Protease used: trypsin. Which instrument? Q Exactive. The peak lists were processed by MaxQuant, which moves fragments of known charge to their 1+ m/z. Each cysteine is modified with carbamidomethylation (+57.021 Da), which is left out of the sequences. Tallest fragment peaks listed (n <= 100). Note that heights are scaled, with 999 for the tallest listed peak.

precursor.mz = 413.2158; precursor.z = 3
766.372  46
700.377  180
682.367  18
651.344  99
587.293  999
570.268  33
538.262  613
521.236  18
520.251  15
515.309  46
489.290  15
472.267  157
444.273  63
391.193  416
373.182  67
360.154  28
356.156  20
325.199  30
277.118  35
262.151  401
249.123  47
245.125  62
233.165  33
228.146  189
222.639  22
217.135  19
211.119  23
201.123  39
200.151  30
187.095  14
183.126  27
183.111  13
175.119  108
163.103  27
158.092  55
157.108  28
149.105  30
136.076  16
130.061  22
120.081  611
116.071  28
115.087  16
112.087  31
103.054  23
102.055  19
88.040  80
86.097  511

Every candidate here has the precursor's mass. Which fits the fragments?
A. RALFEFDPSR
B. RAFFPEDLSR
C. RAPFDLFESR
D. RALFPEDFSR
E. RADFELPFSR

Answer: C
b and y ions with a match: 3 for A, 3 for B, 12 for C, 3 for D and 3 for E.

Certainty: 99%
Ions assigned:
ion	m/z
imm L/I	86.10
imm D	88.04
imm E	102.06
imm R-NH3	112.09
imm F	120.08
y1-H2O	157.11
y1-NH3	158.09
b3 2+	163.10
y1	175.12
y3-H2O 2+	187.10
a2	200.15
b2-NH3	211.12
b2	228.15
y2-NH3	245.13
int(FE-CO)	249.12
y2	262.15
int(FE)	277.12
b3	325.20
int(PFD)	360.15
y3-H2O	373.18
y3	391.19
a4	444.27
b4	472.27
y4-H2O	520.25
y4-NH3	521.24
y4	538.26
b5-NH3	570.27
b5	587.29
y5	651.34
b6-H2O	682.37
b6	700.38
y6	766.37